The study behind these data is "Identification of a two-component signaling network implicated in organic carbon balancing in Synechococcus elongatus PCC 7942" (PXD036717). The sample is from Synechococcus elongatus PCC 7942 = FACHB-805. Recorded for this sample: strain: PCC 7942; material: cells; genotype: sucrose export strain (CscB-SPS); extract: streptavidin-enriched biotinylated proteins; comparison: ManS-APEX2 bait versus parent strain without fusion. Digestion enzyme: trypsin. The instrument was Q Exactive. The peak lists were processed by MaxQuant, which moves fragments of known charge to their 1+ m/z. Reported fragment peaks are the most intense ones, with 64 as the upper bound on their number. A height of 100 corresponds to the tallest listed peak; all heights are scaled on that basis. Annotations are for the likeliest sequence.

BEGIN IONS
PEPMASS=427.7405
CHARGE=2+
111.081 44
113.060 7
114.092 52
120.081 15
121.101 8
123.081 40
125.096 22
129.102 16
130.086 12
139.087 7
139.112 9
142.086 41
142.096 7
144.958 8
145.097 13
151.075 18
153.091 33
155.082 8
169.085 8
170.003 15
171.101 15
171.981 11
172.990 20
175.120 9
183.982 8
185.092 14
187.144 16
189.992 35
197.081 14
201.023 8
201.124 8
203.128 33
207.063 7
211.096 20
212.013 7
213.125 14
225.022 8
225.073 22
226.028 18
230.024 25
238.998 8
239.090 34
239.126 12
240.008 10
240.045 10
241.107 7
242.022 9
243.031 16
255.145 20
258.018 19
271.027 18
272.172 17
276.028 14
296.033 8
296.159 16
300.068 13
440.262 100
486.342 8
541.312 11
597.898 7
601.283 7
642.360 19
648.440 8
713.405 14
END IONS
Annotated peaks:
* 175.120 = y1
* 272.172 = y2
* 440.262 = y4
* 541.312 = y5
* 642.360 = y6
* 713.405 = y7
* 142.086 = b1
* 213.125 = b2
* 255.145 = y2-NH3
* 296.159 = b3-H2O
* 114.092 = a1
Sequence: (ac)-VATTPAPR
Conf.: secure, 99%
Formula: C37H63N11O12
Theoretical neutral mass: 853.4658 Da
Matched intensity: 28%
Cleavages seen: 6 of 7
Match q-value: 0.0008
Observed mass: 853.466 Da
Stretches of unproven order: P5-A6